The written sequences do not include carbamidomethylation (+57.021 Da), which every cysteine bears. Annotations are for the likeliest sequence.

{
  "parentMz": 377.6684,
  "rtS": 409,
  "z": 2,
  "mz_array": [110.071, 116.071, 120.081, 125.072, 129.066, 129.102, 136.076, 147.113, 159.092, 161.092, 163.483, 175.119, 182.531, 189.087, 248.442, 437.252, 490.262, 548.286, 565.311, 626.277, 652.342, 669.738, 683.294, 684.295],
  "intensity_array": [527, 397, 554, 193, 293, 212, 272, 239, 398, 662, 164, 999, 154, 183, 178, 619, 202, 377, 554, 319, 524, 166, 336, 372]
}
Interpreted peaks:
175.119  y1
120.081  immonium F
683.294  y6
626.277  y5
129.066  b2
Proposed peptide: AGGSCFR
Probability correct: 90%
Theoretical neutral mass: 753.3228 Da
Share of listed intensity explained: 28%
Protein's organism: Homo sapiens
Observed mass: 753.322 Da

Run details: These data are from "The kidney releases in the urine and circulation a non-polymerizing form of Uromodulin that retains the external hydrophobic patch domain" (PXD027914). The sample was prepared from Homo sapiens. The study asks whether a non-polymerizing form of uromodulin that keeps the external hydrophobic patch (THP+EHP) exists in urine and serum. Uromodulin was immunoprecipitated from human urine (after removing polymerizing THP) or from serum and digested with trypsin or chymotrypsin to map its C terminus by LC-MS/MS with different fragmentation modes. Conditions of this sample: material: urine; method: Orbitrap Exploris 480, FAIMS 3 compensation voltages, 180 min gradient. enzyme=trypsin. Peptides were fragmented with HCD.